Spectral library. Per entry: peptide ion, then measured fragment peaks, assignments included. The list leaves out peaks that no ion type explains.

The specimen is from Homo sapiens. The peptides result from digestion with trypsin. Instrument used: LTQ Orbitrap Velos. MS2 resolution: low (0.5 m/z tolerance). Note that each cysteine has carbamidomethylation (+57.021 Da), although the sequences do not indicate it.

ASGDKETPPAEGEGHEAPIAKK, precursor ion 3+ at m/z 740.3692
331.20 = 0.051 b4
346.46 = 0.037 y3
447.43 = 0.074 y8²⁺
459.23 = 0.058 b5
475.96 = 0.045 y9²⁺
556.50 = 0.107 y5
570.37 = 0.087 b6-H2O
588.44 = 0.092 b6
627.43 = 0.224 y6
630.77 = 0.091 y18³⁺
687.91 = 0.167 y20³⁺
689.35 = 0.268 b7
690.52 = 0.157 b7 isotope
766.26 = 1.000 y15²⁺
797.31 = 0.098 b16²⁺
816.56 = 0.134 y16²⁺
832.80 = 0.193 b17²⁺
881.30 = 0.205 y17²⁺ or b18²⁺
893.65 = 0.053 y8
928.74 = 0.092 b19-H2O²⁺
937.56 = 0.126 b19²⁺ or b10-NH3
950.76 = 0.091 y9
973.43 = 0.238 b20²⁺
1031.40 = 0.043 y20²⁺
1037.44 = 0.244 b21²⁺
1083.64 = 0.047 b11
1084.80 = 0.039 b11 isotope
1136.77 = 0.073 y11
1137.77 = 0.054 y11 isotope
Reliability: high, 99%

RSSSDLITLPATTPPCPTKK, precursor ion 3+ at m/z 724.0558
331.39 = 0.188 b3
414.51 = 0.195 y7²⁺
430.92 = 0.181 b8²⁺
473.49 = 0.078 y4
533.31 = 0.148 b5
535.84 = 0.069 b10²⁺
590.64 = 0.166 y11-H2O²⁺
599.56 = 0.446 y11²⁺
646.54 = 0.359 b6
730.51 = 0.204 y6
759.53 = 0.164 b7
827.60 = 1.000 y7
828.63 = 0.479 y7 isotope
842.66 = 0.427 b8-H2O
860.67 = 0.259 b8
928.65 = 0.178 y8
973.70 = 0.826 b9
974.72 = 0.431 b9 isotope
1029.68 = 0.132 y9
1030.65 = 0.063 y9 isotope
1100.68 = 0.083 y10
1141.79 = 0.064 b11
1197.79 = 0.473 y11
1198.92 = 0.305 y11 isotope
1343.88 = 0.055 b13
Reliability: high, 99%

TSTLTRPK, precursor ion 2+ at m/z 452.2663
147.21 = 0.019 y1
161.14 = 0.067 a2
189.13 = 0.107 b2
226.21 = 0.047 y2-H2O
244.23 = 0.107 y2
272.27 = 0.151 b3-H2O
349.49 = 0.932 y6-H2O²⁺
358.50 = 0.364 y6²⁺
400.42 = 0.155 y3
401.98 = 0.404 y7²⁺
483.43 = 0.069 y4-H2O
486.37 = 0.027 b5-H2O
501.41 = 1.000 y4
502.42 = 0.182 y4 isotope
596.59 = 0.042 y5-H2O
614.54 = 0.580 y5
615.53 = 0.210 y5 isotope
660.51 = 0.175 b6
661.49 = 0.077 b6 isotope
697.61 = 0.041 y6-H2O
715.59 = 0.567 y6
716.59 = 0.160 y6 isotope
802.63 = 0.044 y7
803.80 = 0.022 y7 isotope
Reliability: high, 99%